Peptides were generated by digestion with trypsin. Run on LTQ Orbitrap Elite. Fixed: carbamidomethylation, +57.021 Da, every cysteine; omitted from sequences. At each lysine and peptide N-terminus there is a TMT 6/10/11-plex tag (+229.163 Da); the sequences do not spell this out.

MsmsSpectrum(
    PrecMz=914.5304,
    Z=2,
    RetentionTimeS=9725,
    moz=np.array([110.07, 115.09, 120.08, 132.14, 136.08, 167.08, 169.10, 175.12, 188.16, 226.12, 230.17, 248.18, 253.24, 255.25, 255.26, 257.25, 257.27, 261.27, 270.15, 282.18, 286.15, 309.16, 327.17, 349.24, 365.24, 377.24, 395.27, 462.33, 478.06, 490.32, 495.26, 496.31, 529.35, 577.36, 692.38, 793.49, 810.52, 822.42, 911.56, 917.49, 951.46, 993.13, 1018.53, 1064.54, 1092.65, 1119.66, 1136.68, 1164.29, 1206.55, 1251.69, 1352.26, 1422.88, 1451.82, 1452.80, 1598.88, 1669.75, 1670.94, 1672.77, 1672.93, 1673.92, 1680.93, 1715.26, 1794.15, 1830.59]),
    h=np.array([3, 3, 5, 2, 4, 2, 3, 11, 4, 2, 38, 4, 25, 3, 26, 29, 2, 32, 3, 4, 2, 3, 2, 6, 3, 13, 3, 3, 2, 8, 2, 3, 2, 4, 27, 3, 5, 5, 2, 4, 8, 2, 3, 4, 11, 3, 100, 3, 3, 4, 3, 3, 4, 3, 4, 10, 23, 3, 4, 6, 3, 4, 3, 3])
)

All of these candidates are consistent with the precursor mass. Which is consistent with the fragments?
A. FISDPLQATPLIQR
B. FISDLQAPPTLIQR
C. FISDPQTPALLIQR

Answer C: FISDPQTPALLIQR. Matching the b and y ions to the spectrum gives 9 for A, 9 for B and 13 for C.

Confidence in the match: almost certain
Peaks accounted for:
- 120.08: imm. F
- 169.10: int(PA)
- 175.12: y1
- 226.12: int(PQ)
- 230.17: cleaved tag
- 270.15: int(TPA)
- 282.18: int(PAL)
- 286.15: y2-NH3
- 309.16: int(PQT-H2O)
- 327.17: int(PQT)
- 349.24: a1
- 377.24: b1
- 395.27: int(PALL)
- 462.33: a2
- 490.32: b2
- 495.26: int(PQTPA)
- 529.35: y4
- 577.36: b3
- 692.38: b4
- 793.49: y7-NH3
- 810.52: y7
- 911.56: y8
- 917.49: b6
- 1018.53: b7
- 1119.66: y10-NH3
- 1136.68: y10
- 1251.69: y11
- 1451.82: y13